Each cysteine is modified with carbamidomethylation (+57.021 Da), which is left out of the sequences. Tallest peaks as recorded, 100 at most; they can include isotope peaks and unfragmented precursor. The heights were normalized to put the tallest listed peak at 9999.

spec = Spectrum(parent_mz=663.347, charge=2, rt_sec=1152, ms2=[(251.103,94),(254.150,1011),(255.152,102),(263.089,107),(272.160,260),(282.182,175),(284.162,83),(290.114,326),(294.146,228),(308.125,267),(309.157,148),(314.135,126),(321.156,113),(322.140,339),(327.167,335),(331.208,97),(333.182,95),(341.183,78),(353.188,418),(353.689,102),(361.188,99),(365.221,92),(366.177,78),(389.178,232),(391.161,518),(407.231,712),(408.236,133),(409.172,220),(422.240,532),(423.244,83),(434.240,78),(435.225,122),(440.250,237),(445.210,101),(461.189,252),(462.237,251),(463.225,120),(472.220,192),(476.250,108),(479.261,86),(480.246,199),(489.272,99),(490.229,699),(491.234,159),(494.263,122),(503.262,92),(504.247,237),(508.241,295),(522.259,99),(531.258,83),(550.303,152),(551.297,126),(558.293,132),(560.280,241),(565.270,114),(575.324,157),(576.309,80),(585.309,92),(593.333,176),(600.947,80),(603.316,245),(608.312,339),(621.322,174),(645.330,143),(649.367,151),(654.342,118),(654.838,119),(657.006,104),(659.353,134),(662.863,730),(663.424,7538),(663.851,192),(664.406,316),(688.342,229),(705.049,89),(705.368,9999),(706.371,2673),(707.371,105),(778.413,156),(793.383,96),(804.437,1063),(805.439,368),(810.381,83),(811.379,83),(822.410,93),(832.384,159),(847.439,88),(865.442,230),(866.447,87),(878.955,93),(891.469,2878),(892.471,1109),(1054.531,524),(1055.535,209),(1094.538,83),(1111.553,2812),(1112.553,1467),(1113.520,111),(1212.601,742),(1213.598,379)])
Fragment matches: 331.208 y(3) +GVR | 551.297 y(5) +GY | 608.312 y(6) +G | 705.368 y(7) +P | 353.188 y(7)++ | 804.437 y(8) +V | 891.469 y(9) +S | 1054.531 y(10) +Y | 1111.553 y(11) +G | 1212.601 y(12) +T | 272.160 b(3) +ITG | 435.225 b(4) +Y | 522.259 b(5) +S | 621.322 b(6) +V | 688.342 y(7)-NH3 | 254.150 b(3)-H2O | 504.247 b(5)-H2O | 603.316 b(6)-H2O | 407.231 a(4) | 494.263 a(5) | 593.333 a(6) | 654.342 p-H2O++ | 654.838 p-NH3++ | 251.103 int. YS | 284.162 int. SVP | 290.114 int. GYS-H2O | 308.125 int. GYS | 322.140 int. TGY | 341.183 int. SVPG | 409.172 int. TGYS | 531.258 int. PGGYGV | 255.152 b(3)-H2O 13C | 353.689 y(7)++ 13C | 408.236 a(4) 13C | 706.371 y(7) 13C | 707.371 y(7) 13C2 | 805.439 y(8) 13C | 892.471 y(9) 13C | 1055.535 y(10) 13C | 1112.553 y(11) 13C | 1213.598 y(12) 13C
Top candidate: ITGYSVPGGYGVR
Certainty: 0.99
Not ruled out: none
Modified residues: none | Calculated mass: 1324.6776 Da | Intensity explained: 63% | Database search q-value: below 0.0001 | Precursor neutral mass: 1324.679 Da | Order not fixed by the main ion series: G9-Y10, G11-R13

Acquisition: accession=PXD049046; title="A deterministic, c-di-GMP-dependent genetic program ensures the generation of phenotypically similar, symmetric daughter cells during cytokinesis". Sampled organism(s): Myxococcus xanthus. For digestion, trypsin was used. The instrument was Orbitrap Exploris 480, and the fragmentation method was HCD.